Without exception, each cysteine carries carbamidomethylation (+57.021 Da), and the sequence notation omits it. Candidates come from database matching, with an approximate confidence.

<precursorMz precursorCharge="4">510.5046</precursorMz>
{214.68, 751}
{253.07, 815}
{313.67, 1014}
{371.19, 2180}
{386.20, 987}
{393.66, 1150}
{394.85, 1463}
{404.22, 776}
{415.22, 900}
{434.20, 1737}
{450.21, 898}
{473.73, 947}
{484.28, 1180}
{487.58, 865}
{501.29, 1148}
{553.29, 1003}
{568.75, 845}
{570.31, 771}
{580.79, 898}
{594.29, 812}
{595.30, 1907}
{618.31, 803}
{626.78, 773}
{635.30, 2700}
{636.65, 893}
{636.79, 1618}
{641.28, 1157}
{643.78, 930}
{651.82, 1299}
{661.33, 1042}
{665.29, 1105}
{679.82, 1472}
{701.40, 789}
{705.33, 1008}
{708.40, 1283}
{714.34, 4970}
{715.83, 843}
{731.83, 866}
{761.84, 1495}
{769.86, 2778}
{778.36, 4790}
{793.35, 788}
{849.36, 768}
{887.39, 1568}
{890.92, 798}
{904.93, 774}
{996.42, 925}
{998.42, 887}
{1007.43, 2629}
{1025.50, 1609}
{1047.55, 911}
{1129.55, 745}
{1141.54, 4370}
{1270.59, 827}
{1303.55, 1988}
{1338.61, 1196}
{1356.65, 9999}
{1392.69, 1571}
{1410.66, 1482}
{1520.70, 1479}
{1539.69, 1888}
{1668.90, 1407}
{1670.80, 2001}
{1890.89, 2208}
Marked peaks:
ion	m/z
y11+	1356.65
y12++	714.34
y13++	778.36
y9+	1141.54
y13-NH3++	769.86
y10++	635.30
b3+	371.19
y12-NH3+	1410.66
y11-H2O+	1338.61
b4+	484.28
y12-H2O++	705.33
y3-H2O+	386.20
y15-NH3++	890.92
y3+	404.22
y10-NH3++	626.78
Assignment: IQELQASQDERAEHEQK - 0.90
Formula: C83H135N27O33 | Theoretical neutral mass: 2037.9716 Da | Error: +8.7 ppm | Protein: Mitotic spindle assembly checkpoint protein MAD1 (Mad1l1, Q9WTX8) | Precursor neutral mass: 2037.989 Da

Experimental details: Origin (species): Mus musculus. Conditions of this sample: extract: SDS-PAGE lane, in-gel tryptic digest. The protease here was trypsin. Measurements were performed with timsTOF Pro as the instrument.